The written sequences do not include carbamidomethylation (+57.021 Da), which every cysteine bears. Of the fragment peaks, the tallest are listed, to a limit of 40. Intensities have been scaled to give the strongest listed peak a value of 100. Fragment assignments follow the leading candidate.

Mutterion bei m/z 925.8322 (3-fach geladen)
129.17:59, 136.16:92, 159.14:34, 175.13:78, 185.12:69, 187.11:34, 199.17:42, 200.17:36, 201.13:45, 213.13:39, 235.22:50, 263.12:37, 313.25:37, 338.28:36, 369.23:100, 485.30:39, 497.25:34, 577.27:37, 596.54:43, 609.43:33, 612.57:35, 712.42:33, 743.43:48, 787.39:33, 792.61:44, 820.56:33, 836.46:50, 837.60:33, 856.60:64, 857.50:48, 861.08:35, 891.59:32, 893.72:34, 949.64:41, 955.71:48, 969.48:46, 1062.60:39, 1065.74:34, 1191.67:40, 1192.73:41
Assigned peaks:
m/z 175.13: y1 +R
m/z 369.23: y3 +PP
m/z 185.12: y3++
m/z 497.25: y4 +Q
m/z 596.54: y5 +V
m/z 743.43: y6 +M[Oxidation]
m/z 856.60: y7 +I
m/z 955.71: y8 +V
m/z 969.48: b9
m/z 485.30: b9++
m/z 577.27: b11++ +IA
Peptide candidates:
1. SRDPDGEIVIAALQAGNLVIM[Oxidation]VQPPR - good, 90%
Mods: oxidation on M21 | Theoretical neutral mass: 2774.4749 Da | Mass error: -0.0 ppm | Matched intensity: 34% | Bond coverage: 9 of 25 | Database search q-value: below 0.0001 | Species: Mycolicibacterium smegmatis | Residues whose order the peaks leave open: S1-V9, I10-A11, A12-L18

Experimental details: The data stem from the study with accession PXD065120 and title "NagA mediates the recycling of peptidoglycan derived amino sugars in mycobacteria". The sample comes from Mycolicibacterium smegmatis. Recorded for this sample: material: whole cells; medium: Middlebrook 7H9; time: mid-exponential phase (OD600 0.8); genotype: wild type. The peptides result from digestion with trypsin. Note that the instrument was Orbitrap Fusion. Fragments were measured at unit resolution, so match them within 0.5 m/z.